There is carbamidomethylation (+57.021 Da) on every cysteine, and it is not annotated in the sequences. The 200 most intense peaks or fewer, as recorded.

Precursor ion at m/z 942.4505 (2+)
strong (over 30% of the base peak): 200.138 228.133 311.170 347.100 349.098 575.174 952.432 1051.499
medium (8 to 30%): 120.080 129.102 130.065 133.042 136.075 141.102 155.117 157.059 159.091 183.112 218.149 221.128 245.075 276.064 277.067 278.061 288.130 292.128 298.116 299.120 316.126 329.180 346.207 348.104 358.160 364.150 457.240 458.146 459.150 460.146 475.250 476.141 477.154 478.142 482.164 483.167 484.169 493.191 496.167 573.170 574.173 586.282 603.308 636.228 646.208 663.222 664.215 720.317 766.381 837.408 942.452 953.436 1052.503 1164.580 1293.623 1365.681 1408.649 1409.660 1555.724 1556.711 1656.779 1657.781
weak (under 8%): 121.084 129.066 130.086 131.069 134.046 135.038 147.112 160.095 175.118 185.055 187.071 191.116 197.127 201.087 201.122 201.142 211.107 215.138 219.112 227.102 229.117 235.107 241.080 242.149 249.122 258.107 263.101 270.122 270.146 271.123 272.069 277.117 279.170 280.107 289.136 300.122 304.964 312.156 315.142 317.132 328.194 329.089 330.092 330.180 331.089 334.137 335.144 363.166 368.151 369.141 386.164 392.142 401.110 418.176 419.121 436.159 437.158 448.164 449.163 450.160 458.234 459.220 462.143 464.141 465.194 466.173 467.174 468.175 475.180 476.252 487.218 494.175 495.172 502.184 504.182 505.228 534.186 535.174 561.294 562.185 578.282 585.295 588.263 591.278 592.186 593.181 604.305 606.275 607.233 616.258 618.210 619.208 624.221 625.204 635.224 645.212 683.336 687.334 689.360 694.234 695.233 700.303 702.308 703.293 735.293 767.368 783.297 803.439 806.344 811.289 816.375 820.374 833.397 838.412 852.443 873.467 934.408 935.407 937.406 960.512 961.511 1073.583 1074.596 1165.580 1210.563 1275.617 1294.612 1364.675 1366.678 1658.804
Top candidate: NITFDELVDAYQEQAK
Confidence: 0.99
Modifications: none | Calculated monoisotopic mass: 1882.8949 Da | Mass error: -4.5 ppm | Protein: Methionine synthase (Mtr, A6H5Y3) | Taxon: Mus musculus | Residues the ladder does not order: N1-I2, A10-Y11
Assignments:
mz,ion
200.138,a2
952.432,y8
228.133,b2
1051.499,y9
311.170,b3-H2O
837.408,y7
329.180,b3
1408.649,y12
1164.580,y10
120.080,imm. F
1656.779,y14
603.308,y5
475.250,y4
221.128,TF-CO internal
1555.724,y13
364.150,TFD internal
346.207,y3
953.436,y8 isotope
1293.623,y11
358.160,DEL internal
1052.503,y9 isotope
245.075,DE internal
1657.781,y14 isotope
493.191,TFDE internal
586.282,y5-NH3
942.452,precursor++
720.317,b6
136.075,imm. Y
457.240,y4-H2O
292.128,YQ internal
1409.660,y12 isotope
129.102,y1-H2O
218.149,y2
249.122,TF internal
392.142,FDE internal
263.101,FD internal
458.234,b4-H2O
147.112,y1
328.194,y3-H2O
201.122,y2-NH3
838.412,y7 isotope
211.107,b2-NH3
1165.580,y10 isotope
258.107,QE internal
702.308,b6-H2O
312.156,b3-NH3
585.295,y5-H2O
935.407,y8-NH3
386.164,QEQ internal
833.397,b7
820.374,y7-NH3
1275.617,y11-H2O
505.228,FDEL internal
215.138,IT internal
703.293,b6-NH3
130.086,y1-NH3
235.107,AY internal
201.142,a2 isotope
816.375,b7-NH3
459.220,b4-NH3
476.252,y4 isotope
363.166,AYQ internal
591.278,b5
121.084,imm. F isotope
197.127,IT-H2O internal
330.180,b3 isotope
187.071,DA internal

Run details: The sample originates from Mus musculus. Conditions of this sample: material: male germ cells; fraction: fraction 1. Cleaved with trypsin. Fragmentation: HCD; instrument: Q Exactive HF.